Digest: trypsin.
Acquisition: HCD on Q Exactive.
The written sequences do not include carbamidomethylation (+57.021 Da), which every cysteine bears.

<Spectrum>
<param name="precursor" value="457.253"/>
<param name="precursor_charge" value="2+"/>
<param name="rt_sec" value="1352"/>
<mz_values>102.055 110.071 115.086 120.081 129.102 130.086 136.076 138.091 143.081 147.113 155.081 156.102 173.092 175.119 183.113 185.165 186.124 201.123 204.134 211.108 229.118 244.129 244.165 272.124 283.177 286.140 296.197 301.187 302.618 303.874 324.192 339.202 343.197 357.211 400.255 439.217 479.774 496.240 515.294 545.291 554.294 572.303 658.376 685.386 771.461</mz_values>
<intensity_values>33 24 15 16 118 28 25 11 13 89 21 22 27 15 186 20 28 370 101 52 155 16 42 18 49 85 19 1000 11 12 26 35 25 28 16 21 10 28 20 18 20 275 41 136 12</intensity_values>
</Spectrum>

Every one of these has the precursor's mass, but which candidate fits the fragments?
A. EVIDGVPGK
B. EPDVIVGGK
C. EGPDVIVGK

EVIDGVPGK (A). How many b and y ions does each candidate match? 8 for A, 2 for B and 2 for C.

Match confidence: 0.99
Fragment annotation: 147.113 [y_1+], 204.134 [y_2+], 301.187 [y_3+], 400.255 [y_4+], 572.303 [y_6+], 685.386 [y_7+], 343.197 [y_7++], 229.118 [b_2+], 129.102 [y_1-H2O+], 130.086 [y_1-NH3+], 186.124 [y_2-H2O+], 283.177 [y_3-H2O+], 554.294 [y_6-H2O+], 211.108 [b_2-H2O+], 324.192 [b_3-H2O+], 439.217 [b_4-H2O+], 496.240 [b_5-H2O+], 102.055 [a_1+], 201.123 [a_2+], 155.081 [int(PG)], 272.124 [int(DGV)], 286.140 [int(IDG)]